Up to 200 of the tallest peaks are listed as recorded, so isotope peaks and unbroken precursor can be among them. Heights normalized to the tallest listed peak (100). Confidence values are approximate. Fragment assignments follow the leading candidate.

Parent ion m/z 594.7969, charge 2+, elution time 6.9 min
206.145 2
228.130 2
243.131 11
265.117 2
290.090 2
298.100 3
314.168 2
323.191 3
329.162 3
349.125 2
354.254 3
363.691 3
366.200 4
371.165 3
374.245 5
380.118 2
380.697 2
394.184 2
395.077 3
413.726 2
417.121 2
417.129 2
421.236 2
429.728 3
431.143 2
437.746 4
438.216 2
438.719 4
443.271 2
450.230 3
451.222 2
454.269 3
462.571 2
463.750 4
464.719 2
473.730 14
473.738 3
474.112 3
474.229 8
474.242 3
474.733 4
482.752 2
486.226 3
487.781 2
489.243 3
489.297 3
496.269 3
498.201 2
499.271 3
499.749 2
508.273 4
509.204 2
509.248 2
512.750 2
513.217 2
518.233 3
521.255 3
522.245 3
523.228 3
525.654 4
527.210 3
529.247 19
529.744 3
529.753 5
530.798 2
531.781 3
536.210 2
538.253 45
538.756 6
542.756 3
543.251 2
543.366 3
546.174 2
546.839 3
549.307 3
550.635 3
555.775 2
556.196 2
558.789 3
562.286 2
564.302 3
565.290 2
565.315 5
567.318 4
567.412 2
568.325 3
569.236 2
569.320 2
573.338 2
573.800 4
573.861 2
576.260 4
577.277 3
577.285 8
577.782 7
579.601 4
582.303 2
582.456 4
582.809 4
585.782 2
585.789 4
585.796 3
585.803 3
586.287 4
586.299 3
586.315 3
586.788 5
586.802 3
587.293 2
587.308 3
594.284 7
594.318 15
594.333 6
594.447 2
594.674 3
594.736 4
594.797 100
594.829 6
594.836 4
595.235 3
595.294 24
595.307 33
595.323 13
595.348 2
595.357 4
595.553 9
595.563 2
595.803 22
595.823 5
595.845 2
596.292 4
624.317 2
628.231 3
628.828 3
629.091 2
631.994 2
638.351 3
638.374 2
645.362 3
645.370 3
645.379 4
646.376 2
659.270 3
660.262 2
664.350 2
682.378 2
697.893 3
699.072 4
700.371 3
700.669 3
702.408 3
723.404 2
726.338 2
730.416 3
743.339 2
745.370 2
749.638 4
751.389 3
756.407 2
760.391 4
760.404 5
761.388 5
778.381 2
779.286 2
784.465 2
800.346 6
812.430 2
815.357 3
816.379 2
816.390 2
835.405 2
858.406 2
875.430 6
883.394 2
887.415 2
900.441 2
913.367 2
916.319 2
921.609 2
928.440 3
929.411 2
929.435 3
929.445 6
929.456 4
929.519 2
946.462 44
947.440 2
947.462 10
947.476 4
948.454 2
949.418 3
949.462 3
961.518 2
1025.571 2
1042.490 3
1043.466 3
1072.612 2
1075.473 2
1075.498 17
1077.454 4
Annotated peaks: 374.25 [y3+]; 645.37 [y5+]; 323.19 [y5++]; 760.39 [y6+]; 380.70 [y6++]; 875.43 [y7+]; 438.22 [y7++]; 946.46 [y8+]; 473.73 [y8++]; 1075.50 [y9+]; 538.25 [y9++]; 243.13 [b2+]; 314.17 [b3+]; 815.36 [b7+]; 928.44 [b8+]; 464.72 [b8++]; 1042.49 [b9+]; 858.41 [y7-NH3+]; 929.44 [y8-NH3+]; 529.25 [y9-H2O++]; 900.44 [a8+]; 585.79 [prec-H2O++]; 586.29 [prec-NH3++]; 594.80 [prec++]; 417.13 [internal-ADDD]; 431.14 [internal-EADD]; 474.23 [y8++ isotope]; 474.73 [y8++ 2nd isotope]; 529.74 [y9-H2O++ isotope]; 529.75 [y9-H2O++ isotope]; 538.76 [y9++ isotope]; 586.79 [prec-NH3++ isotope]; 587.29 [prec-NH3++ 2nd isotope]; 646.38 [y5+ isotope]; 947.46 [y8+ isotope]
Peptide call: IEADDDRLNK, probability 0.99
Mods: none; Formula: C48H81N15O20; Monoisotopic mass: 1187.5782 Da; Mass error: +0.9 ppm; Stretches of unproven order: D6-R7

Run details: Source species: Mus musculus. Sample conditions: material: pancreas; extract: endogenous peptide extract. The peptides under study were measured in the absence of a protease digestion step. Data acquired on timsTOF HT.